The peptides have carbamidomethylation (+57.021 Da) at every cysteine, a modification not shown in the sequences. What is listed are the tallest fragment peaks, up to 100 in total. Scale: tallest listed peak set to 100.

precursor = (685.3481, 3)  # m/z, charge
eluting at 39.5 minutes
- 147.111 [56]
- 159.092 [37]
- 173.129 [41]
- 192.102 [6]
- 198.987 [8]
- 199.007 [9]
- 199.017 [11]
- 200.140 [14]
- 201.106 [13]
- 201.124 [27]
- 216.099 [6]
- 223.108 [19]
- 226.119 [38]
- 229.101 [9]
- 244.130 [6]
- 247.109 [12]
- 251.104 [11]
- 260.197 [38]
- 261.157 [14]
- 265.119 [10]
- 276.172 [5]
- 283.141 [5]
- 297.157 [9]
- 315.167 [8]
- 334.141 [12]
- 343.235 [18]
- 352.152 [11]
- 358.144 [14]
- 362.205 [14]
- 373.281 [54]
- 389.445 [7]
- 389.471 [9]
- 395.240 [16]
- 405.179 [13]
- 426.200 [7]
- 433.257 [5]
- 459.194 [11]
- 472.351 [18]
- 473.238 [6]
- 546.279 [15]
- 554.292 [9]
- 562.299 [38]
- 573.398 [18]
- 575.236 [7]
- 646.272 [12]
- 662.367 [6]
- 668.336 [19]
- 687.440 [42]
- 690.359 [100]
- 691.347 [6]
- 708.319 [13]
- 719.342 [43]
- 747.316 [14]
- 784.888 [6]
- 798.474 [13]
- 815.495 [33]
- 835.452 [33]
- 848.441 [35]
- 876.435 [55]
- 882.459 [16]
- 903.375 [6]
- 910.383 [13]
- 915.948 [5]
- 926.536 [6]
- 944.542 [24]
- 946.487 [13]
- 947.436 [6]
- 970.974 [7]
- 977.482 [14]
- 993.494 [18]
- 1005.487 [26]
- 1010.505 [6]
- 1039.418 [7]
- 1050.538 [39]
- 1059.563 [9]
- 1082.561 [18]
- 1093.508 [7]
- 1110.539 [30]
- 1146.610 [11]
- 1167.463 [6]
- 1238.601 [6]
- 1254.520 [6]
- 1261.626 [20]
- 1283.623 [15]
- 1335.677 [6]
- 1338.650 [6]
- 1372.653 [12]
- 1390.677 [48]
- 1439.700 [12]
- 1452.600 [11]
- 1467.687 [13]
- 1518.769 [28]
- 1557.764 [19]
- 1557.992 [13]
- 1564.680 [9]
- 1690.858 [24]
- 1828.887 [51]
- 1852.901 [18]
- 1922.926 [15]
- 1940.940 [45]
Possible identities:
1. LSYTAKEDSDEQNTVLLK (very high, 99%)
Modified residues: none
Monoisotopic mass: 2053.0215 Da
Precursor neutral mass: 2053.022 Da
Order not shown by the fragments: T4-A5
Identified fragments: 147.111 is y1 +K; 260.197 is y2 +L; 373.281 is y3 +L; 472.351 is y4 +V; 573.398 is y5 +T; 687.440 is y6 +N; 815.495 is y7 +Q; 944.542 is y8 +E; 1059.563 is y9 +D; 1146.610 is y10 +S; 1261.626 is y11 +D; 1390.677 is y12 +E; 1518.769 is y13 +K; 1690.858 is y15 +TA; 1940.940 is y17 +SY; 970.974 is y17²⁺; 201.124 is b2 +LS; 798.474 is y7-NH3; 926.536 is y8-H2O; 1372.653 is y12-H2O; 1922.926 is y17-H2O; 1564.680 is b14-H2O; 173.129 is a2; 297.157 is internal-NTV-H2O; 315.167 is internal-NTV; 334.141 is internal-SYT-H2O; 352.152 is internal-SYT

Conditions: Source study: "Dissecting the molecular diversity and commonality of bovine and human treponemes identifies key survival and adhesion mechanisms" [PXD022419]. Sample conditions: organism: Treponema phagedenis; material: cell pellet. Protease for the digest: trypsin. Spectra from Q Exactive.